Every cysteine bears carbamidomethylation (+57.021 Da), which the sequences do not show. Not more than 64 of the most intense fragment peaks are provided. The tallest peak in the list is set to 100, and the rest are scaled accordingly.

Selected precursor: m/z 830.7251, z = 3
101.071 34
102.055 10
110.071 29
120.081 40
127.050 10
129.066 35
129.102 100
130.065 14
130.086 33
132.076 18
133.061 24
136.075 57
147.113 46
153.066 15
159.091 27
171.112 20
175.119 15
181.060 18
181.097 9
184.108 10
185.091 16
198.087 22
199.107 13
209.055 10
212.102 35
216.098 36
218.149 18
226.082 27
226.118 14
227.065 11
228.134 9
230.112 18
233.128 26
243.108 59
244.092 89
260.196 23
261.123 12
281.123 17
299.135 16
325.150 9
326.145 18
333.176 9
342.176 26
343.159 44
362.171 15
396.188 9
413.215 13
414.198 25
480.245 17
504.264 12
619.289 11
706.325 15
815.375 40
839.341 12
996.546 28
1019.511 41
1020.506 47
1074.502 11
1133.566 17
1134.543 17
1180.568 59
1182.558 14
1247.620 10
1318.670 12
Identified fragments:
  147.113 y1 +K
  260.196 y2 +L
  504.264 y4 +DE
  619.289 y5 +D
  706.325 y6 +S
  1180.568 y10
  129.066 b2 +GA
  230.112 b3 +T
  129.102 y1-H2O
  130.086 y1-NH3
  212.102 b3-H2O
  326.145 b4-H2O
  101.071 a2
  362.171 int PYT
  102.055 imm(E)
  120.081 imm(F)
  136.075 imm(Y)
Sequences that fit:
  GATNPYTEANYKP[Oxidation]TFLSDDELK [speculative]

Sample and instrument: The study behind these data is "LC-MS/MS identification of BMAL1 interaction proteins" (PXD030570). Sampled organism(s): Homo sapiens. Protein digestion was performed with trypsin. Which instrument and fragmentation? Q Exactive and HCD.